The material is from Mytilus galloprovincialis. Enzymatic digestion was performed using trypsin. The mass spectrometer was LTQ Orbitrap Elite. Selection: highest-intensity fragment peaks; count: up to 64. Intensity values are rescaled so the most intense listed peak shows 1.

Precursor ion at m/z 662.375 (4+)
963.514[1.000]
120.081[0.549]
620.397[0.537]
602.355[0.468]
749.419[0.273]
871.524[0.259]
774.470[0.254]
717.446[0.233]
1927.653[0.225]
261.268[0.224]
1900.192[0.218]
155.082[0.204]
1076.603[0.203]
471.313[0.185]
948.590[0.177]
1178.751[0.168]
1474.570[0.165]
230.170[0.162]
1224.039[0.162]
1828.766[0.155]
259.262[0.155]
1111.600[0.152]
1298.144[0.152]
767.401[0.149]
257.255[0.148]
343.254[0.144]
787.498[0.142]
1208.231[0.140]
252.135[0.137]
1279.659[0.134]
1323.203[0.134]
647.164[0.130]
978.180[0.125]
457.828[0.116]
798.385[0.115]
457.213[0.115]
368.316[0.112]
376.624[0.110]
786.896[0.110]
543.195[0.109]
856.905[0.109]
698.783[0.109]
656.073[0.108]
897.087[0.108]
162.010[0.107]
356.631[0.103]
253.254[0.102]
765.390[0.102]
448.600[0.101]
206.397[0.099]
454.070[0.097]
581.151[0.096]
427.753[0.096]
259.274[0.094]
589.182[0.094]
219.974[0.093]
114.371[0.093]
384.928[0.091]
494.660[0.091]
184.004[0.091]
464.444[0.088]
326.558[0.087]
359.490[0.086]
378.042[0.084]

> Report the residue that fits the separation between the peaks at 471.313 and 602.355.
The spacing comes out at 131.042. That corresponds to methionine (M), residue mass 131.040.

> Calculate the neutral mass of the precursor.
A neutral mass of 2645.471 Da follows from (m/z − 1.00728) × 4.

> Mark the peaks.
620.397	y(3) +PFK(+229.16)
717.446	y(4) +P
774.470	y(5) +G
871.524	y(6) +P
343.254	b(1) +(+229.16)-I
471.313	b(2) +Q
602.355	b(3) +M
749.419	b(4) +F
963.514	b(6) +VD
1076.603	b(7) +I
427.753	y(6)-NH3++
252.135	internal GPP
120.081	Imm-F
230.170	intact tag

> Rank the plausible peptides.
1. (+229.16)-IQMFVDIFPTSLGPPGPPFK(+229.16), almost certain

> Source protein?
C2 domain-containing protein (MGAL_10B067015, A0A8B6FZ76), residues 1145 to 1164.